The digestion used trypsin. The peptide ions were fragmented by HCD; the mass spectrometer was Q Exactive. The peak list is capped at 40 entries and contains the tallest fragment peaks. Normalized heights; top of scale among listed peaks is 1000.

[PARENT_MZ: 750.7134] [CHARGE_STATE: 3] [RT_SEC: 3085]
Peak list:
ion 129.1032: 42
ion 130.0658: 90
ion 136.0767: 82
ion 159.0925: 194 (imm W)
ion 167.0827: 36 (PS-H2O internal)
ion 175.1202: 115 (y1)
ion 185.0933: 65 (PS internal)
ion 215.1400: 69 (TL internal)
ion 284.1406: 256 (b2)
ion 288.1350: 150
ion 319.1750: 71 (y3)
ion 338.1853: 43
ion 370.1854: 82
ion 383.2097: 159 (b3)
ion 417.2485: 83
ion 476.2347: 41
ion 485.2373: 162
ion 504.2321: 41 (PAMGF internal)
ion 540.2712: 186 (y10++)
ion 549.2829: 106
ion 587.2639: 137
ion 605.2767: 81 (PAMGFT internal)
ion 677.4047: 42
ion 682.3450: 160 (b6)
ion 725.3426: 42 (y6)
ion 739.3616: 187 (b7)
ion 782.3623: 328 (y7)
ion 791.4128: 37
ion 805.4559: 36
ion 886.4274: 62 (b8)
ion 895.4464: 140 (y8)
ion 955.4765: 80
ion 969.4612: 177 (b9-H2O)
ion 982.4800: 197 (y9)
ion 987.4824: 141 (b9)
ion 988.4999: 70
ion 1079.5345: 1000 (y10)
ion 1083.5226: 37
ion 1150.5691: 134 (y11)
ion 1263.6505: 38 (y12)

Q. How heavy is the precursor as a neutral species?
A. Neutral mass: 2249.118 Da; formula: (m/z − 1.00728) × 3.

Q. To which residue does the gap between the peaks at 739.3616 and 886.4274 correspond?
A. Gap 147.0658: phenylalanine (F), residue mass 147.0684.

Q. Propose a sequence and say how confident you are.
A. {"PWVPAMGFTLAPSLGC(+57.02)FVGSR": "99%"}

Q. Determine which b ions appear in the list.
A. b2, b3, b6, b7, b8 and b9.